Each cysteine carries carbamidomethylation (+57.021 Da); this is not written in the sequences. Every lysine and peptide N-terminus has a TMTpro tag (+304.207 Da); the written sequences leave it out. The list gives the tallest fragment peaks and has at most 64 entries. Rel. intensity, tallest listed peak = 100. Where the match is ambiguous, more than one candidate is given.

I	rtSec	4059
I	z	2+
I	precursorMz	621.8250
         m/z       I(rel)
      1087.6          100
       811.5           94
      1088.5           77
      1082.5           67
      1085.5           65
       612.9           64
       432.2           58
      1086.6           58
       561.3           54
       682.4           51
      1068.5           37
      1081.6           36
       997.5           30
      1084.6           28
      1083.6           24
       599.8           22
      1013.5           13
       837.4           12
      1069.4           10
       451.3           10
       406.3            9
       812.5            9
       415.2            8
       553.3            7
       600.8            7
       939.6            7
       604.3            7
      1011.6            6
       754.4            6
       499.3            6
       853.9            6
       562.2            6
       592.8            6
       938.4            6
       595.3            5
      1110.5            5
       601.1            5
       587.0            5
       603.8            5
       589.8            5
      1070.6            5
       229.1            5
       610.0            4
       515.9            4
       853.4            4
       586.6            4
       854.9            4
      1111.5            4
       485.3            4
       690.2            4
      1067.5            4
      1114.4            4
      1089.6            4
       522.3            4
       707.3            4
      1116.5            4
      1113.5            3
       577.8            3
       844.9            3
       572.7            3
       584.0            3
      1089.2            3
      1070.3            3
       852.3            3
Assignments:
| m/z | ion |
|---|---|
| 432.2 | y3 |
| 561.3 | y4 |
| 837.4 | y6 |
| 406.3 | b1 |
| 553.3 | b2 |
| 682.4 | b3 |
| 811.5 | b4 |
| 997.5 | b5 |
| 1068.5 | b6 |
| 229.1 | y2-NH3 |
| 415.2 | y3-NH3 |
| 612.9 | p-H2O++ |
| 562.2 | y4 isotope |
| 812.5 | b4 isotope |
| 1069.4 | b6 isotope |
Proposed peptides: {"TFEEWAR": 0.99}
Formula: C51[13C]7H84N12[15N]2O16 | Intensity explained: 40% | Backbone bonds with an ion: 6 of 6 | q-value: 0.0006 | Measured neutral mass: 1241.635 Da | Order not fixed by the main ion series: none

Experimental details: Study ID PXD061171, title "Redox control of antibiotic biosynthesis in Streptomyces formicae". Taxon: Streptomyces formicae. Digest: trypsin. The fragmentation method was CID, and the measurements were made on Orbitrap Eclipse. Low-resolution MS/MS; allow 0.5 m/z on fragment masses.